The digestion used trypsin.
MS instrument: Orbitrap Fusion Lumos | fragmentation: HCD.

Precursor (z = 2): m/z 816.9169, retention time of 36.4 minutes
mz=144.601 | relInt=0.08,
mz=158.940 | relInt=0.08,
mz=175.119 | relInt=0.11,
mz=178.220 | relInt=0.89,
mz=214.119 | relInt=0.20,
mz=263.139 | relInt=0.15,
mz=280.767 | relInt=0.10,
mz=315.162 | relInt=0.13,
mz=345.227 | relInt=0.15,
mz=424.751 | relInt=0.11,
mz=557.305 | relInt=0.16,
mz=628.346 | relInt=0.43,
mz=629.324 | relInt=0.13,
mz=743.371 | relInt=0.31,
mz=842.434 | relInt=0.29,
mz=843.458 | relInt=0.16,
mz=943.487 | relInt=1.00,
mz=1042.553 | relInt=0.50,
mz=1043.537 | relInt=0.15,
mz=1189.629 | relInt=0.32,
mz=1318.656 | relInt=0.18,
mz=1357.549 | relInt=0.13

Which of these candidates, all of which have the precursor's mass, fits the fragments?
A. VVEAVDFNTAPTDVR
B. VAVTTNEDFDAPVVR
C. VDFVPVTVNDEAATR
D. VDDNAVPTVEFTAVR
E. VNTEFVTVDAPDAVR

E fits best. Number of matched b and y ions: 1 for A, 1 for B, 1 for C, 2 for D and 12 for E.

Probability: 0.99
Fragment ions: 175.119 -> y1, 214.119 -> b2, 315.162 -> b3, 345.227 -> y3, 557.305 -> y5, 628.346 -> y6, 743.371 -> y7, 842.434 -> y8, 943.487 -> y9, 1042.553 -> y10, 1189.629 -> y11, 1318.656 -> y12